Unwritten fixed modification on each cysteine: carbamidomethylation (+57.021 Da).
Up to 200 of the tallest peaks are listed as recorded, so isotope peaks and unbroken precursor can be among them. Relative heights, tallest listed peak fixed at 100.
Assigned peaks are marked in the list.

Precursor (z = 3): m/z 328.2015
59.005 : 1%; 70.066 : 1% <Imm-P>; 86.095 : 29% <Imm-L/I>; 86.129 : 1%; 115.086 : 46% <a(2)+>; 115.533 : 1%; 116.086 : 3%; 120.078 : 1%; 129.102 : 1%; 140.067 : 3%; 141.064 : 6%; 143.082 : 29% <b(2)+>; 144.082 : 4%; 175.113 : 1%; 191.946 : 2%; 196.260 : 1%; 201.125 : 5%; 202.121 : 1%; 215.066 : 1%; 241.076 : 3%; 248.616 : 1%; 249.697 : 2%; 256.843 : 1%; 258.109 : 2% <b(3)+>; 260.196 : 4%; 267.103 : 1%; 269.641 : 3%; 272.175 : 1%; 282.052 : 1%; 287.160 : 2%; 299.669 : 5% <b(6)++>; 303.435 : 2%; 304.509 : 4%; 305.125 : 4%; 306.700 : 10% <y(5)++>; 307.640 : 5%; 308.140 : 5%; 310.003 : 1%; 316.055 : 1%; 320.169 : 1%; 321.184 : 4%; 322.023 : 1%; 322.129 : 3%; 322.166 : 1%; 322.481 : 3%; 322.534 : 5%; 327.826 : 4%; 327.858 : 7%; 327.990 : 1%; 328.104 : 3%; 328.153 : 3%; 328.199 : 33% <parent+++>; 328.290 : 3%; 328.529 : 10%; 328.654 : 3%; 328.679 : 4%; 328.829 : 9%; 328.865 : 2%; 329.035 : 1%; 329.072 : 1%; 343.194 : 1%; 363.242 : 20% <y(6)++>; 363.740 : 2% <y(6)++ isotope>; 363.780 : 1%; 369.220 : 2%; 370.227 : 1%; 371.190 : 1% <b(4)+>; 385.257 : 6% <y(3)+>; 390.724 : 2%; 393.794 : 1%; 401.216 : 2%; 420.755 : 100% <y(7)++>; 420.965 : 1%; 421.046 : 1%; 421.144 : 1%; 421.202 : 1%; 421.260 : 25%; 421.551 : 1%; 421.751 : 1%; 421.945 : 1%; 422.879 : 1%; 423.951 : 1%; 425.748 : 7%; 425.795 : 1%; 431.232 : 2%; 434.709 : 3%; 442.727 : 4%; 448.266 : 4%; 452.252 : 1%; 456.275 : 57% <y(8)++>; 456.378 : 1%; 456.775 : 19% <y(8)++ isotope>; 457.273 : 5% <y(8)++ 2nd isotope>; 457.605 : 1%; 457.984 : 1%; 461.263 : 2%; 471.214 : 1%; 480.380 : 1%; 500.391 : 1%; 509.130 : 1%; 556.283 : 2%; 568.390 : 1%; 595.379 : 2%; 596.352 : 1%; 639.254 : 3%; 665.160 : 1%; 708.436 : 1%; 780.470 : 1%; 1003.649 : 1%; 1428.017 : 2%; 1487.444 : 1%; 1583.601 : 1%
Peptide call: AADLARPLR
Match probability: 90%
Modified residues: none
Elemental formula: C42H75N15O12
Monoisotopic mass: 981.5720 Da
Precursor error: +10.9 ppm
Intensity explained: 62%
Bond coverage: 5 of 8
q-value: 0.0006
Source protein: UspA domain-containing protein (L484_000044, W9SF43)
Protein positions: 144-152
Neutral mass: 981.583 Da

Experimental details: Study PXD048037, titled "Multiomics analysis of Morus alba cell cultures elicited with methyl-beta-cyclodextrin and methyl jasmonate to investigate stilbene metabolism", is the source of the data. In terms of species, the sample is from Morus alba. Recorded for this sample: material: suspension culture cells; extract: total protein, phenol extraction, tryptic digest. Proteins were digested with trypsin. These are CID spectra acquired on 6550 iFunnel Q-TOF LC/MS.